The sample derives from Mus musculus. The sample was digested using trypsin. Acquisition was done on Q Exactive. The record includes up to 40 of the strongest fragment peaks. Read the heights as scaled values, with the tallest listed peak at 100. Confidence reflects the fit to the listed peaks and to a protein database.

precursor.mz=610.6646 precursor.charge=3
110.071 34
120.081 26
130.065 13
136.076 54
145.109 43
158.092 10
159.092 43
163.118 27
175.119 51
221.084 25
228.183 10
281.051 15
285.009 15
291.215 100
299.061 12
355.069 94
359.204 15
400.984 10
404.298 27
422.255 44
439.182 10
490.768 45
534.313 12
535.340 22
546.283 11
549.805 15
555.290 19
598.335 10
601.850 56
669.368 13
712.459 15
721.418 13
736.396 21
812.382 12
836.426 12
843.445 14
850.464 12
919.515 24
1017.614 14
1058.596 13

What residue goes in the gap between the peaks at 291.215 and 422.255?
Peak-to-peak difference 131.040; matches methionine (M), residue mass 131.040.

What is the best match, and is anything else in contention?
(+144.10)-VDYK(+144.10)ADEWLMK(+144.10) (0.99)

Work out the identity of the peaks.
136.076 [immonium Y], 145.109 [cleaved tag], 159.092 [immonium W], 291.215 [y1], 359.204 [b2], 422.255 [y2], 490.768 [b6 2+], 535.340 [y3], 546.283 [b7-H2O 2+], 555.290 [b7 2+], 721.418 [y4], 736.396 [y9 2+], 850.464 [y5]